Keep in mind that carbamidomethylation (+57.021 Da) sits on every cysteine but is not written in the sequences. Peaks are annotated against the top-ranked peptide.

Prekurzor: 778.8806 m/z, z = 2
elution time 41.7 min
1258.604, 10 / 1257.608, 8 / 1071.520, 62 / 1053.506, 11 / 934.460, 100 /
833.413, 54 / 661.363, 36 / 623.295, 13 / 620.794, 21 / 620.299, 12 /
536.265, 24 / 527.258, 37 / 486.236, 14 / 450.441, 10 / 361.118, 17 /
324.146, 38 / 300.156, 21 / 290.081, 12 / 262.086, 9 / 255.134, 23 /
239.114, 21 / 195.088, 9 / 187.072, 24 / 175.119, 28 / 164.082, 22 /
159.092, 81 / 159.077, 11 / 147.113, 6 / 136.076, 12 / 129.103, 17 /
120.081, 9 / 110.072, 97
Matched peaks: 110.072 [H immonium], 159.077 [a2], 159.092 [W immonium], 175.119 [y1], 187.072 [b2], 239.114 [internal-HT], 300.156 [b3], 324.146 [internal-WH], 486.236 [b4], 527.258 [y10-H2O++], 536.265 [y10++], 620.299 [y11-H2O++], 620.794 [y11-NH3++], 623.295 [b5], 661.363 [y6], 833.413 [y8], 934.460 [y9], 1053.506 [y10-H2O], 1071.520 [y10], 1257.608 [y11], 1258.604 [y11 isotope]
Hits:
1) N[+0.9840]ALWHTGDTASQVR (confidence 98%)
Formula: C66H101N21O23
Precursor error: +5.6 ppm
Matched intensity: 83%
Bonds covered: 7 of 13
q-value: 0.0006
Organism: Equus caballus
Order not shown by the fragments: N1-A2, G7-D8, T9-V13

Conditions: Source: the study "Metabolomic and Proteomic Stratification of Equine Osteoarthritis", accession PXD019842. The specimen is from Equus caballus. Recorded for this sample: material: synovial fluid; extract: ProteoMiner depleted. Proteins were cut into peptides with trypsin. Data were collected on Q Exactive.